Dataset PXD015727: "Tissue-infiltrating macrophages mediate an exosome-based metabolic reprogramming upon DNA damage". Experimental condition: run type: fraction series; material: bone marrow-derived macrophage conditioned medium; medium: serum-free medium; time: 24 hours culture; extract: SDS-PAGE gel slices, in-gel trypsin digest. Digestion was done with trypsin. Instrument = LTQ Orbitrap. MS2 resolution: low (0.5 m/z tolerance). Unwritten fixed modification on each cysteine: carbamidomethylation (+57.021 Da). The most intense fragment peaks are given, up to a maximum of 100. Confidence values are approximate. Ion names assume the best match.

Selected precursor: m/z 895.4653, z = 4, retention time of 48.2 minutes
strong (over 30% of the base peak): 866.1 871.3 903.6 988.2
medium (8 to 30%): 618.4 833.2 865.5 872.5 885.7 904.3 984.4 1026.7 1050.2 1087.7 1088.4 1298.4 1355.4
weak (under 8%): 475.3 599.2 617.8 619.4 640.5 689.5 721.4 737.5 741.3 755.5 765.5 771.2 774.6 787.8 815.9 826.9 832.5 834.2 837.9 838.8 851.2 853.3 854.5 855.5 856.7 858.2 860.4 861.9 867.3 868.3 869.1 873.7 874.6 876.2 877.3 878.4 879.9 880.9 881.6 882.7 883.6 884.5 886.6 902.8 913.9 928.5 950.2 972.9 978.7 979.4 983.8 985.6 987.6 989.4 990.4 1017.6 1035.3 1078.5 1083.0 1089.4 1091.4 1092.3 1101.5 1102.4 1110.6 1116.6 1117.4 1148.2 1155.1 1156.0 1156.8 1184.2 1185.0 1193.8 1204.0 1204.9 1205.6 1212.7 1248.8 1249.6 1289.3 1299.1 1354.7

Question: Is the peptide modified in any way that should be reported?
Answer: No, none to report.

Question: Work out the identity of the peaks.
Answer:
618.4  y6
871.3  y9 +PGV
984.4  y10 +L
833.2  b24+++
1298.4  b25++ +V
866.1  b25+++
903.6  b26+++ +L
988.2  b29+++ +PGV
1050.2  b31+++ +DA
1087.7  b32+++ or y33-H2O+++
619.4  y6 M+1
872.5  y9 M+1
985.6  y10 M+1

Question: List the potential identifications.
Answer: WNTEDKVSHVSTGGGASLELLEGKVLPGVDALSNV, probability 0.99

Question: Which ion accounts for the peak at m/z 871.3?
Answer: m/z 871.3 is labelled y9, which refers to the last 9 residues (PGVDALSNV), charge 1+.

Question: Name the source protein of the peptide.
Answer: Phosphoglycerate kinase 1 (Pgk1, P09411), residues 383 to 417.

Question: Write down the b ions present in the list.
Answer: b24, b25, b26, b29 and b31.

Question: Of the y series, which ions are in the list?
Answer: y6, y9 and y10.